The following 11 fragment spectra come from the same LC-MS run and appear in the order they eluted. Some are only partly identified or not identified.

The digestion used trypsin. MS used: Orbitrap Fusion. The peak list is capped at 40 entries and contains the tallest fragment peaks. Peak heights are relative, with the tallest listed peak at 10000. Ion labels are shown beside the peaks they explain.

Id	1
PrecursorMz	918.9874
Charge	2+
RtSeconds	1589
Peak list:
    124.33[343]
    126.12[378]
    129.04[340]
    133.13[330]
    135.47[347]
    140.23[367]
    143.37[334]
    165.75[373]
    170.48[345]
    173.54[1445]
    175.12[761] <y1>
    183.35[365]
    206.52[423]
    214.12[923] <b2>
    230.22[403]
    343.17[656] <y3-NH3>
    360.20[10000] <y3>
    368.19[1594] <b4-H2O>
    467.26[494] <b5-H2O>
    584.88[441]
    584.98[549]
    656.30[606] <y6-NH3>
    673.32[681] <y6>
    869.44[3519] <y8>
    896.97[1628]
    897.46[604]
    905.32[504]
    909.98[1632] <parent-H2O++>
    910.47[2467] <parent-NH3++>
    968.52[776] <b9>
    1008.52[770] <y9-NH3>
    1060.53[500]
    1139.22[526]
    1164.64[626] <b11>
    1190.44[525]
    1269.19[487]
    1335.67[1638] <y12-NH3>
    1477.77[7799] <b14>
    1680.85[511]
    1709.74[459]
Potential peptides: {"VNATVAQQRPVPTDQGR": "90%"}

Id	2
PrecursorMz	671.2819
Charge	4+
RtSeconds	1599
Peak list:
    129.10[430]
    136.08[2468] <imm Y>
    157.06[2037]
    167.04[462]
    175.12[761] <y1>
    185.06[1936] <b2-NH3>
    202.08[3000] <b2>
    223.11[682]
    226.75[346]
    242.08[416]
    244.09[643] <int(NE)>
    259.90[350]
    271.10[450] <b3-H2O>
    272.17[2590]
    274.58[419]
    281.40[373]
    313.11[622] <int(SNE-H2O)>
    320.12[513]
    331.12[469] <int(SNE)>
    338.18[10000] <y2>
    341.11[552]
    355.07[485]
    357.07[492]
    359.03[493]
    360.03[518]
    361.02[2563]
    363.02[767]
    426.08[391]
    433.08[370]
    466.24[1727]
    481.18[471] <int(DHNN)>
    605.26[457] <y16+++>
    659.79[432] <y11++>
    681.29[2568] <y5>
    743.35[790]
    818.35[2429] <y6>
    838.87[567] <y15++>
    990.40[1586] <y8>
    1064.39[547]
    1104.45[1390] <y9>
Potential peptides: {"SNSSYSNEHGSDVTLNGDHNNDYR": "90%"}

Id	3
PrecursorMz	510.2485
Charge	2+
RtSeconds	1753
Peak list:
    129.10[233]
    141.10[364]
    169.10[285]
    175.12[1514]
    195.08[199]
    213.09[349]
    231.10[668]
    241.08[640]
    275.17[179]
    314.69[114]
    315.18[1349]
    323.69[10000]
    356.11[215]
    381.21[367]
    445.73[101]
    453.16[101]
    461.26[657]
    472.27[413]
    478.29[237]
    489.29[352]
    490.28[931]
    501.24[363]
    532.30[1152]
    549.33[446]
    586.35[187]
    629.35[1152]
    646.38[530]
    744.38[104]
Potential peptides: unassigned

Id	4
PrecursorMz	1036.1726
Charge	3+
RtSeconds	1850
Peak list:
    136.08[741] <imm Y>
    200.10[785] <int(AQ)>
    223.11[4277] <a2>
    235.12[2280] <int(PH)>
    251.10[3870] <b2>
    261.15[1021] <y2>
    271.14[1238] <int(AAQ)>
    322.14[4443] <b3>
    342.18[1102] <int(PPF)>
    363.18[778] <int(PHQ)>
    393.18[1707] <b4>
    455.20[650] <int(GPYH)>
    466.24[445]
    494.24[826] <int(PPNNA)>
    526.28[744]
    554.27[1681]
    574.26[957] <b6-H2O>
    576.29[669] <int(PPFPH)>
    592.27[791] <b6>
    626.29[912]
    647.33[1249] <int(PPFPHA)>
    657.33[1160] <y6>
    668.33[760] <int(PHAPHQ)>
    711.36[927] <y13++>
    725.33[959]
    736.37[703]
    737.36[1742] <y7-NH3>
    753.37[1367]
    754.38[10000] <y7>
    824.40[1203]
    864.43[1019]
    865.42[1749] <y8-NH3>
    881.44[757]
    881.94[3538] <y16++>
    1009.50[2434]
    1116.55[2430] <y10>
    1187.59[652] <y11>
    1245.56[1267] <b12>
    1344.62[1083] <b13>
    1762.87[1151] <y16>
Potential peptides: {"SYAAQAAQGPYHVPPFPHAPHQPPNNANK": "90%"}

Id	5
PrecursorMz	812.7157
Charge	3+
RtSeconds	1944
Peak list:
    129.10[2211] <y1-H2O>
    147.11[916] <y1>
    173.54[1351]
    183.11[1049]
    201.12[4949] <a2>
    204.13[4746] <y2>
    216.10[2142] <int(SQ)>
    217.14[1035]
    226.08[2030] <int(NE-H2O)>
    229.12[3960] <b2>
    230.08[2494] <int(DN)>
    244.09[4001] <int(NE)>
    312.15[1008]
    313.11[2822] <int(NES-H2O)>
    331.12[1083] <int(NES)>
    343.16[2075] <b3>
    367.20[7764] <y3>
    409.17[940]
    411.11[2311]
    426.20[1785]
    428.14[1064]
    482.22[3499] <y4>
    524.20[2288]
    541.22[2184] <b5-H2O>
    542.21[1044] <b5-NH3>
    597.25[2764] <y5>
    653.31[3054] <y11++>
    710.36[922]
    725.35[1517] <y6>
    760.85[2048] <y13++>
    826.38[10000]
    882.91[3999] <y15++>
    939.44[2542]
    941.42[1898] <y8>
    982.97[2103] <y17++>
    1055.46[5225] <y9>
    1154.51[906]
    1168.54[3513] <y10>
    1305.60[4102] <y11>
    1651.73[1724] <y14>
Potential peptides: {"LDNESLIMSQHLNDTKDDYGK": "99%"}

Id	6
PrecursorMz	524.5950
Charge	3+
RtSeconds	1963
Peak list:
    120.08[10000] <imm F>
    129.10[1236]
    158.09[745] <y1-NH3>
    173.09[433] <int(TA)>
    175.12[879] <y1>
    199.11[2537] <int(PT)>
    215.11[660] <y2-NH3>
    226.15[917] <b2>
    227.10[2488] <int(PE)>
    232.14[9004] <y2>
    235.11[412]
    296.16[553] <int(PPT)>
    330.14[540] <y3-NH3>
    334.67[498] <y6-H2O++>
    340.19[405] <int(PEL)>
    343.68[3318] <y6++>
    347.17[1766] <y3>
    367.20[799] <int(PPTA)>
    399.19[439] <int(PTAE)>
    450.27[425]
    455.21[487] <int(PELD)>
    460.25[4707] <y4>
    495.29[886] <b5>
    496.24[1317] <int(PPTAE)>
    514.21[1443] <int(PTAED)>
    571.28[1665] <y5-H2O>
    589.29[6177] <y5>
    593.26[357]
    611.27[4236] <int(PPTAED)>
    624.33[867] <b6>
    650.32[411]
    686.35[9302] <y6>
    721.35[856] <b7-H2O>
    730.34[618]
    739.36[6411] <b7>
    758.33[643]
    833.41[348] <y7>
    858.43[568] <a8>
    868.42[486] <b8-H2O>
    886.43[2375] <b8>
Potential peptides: {"KPPTAEDFPELDGR": "99%"}

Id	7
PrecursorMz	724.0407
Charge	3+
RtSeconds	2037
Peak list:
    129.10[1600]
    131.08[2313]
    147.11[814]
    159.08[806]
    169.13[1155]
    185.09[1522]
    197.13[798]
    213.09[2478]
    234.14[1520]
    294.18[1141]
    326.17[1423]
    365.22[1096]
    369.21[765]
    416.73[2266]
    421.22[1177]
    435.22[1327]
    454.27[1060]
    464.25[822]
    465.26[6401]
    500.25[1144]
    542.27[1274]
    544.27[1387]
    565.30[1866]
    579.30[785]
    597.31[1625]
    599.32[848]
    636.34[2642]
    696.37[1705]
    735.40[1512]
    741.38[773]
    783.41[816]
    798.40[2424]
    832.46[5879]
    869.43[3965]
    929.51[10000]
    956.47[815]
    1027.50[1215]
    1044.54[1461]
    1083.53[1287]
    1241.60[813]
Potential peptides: no reliable match

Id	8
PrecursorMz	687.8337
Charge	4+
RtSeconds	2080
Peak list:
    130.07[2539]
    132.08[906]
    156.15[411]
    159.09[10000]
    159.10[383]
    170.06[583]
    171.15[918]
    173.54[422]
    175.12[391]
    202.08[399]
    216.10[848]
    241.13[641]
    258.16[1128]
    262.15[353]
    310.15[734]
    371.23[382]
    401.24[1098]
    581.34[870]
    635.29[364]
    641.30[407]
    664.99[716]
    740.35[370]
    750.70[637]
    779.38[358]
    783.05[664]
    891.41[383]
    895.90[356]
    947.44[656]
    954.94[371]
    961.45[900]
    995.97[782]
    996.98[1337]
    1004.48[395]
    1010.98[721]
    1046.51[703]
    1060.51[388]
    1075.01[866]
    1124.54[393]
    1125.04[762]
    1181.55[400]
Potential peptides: unknown

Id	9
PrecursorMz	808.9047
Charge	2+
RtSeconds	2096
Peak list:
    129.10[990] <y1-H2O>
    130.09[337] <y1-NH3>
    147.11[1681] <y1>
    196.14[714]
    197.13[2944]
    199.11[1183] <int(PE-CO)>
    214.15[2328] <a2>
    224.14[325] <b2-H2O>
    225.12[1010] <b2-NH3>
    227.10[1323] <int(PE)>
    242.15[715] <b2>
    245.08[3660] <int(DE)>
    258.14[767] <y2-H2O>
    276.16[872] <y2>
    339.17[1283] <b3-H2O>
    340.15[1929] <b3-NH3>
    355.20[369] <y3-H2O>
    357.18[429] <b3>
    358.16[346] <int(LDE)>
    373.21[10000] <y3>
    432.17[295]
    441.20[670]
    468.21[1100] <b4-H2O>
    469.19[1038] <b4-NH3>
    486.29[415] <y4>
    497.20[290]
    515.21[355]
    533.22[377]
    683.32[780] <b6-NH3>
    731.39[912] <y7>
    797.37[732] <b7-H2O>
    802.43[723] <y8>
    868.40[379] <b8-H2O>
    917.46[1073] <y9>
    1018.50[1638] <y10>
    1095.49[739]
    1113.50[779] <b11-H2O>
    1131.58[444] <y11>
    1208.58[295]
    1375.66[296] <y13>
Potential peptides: {"QLDELTDASASIPEK": "99%"}

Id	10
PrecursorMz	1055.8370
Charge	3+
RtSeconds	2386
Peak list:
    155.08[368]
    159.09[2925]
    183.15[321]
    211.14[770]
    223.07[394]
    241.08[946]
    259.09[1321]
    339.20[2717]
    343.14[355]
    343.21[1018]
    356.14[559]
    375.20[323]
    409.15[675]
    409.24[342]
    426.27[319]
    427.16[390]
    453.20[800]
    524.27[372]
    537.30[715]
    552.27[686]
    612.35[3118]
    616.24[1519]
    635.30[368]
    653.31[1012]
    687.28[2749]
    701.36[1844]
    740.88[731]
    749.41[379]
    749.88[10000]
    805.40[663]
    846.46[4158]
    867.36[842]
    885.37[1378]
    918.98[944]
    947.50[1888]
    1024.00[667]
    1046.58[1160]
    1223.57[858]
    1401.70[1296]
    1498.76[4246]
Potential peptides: unidentified

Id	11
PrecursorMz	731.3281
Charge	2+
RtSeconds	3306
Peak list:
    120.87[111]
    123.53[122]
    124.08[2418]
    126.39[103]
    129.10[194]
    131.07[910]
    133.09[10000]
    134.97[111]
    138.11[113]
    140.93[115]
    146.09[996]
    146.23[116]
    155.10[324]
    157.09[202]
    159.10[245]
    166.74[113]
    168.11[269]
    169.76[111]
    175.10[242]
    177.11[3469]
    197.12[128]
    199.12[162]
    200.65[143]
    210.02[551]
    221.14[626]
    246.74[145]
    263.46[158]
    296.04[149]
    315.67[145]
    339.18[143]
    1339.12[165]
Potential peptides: none found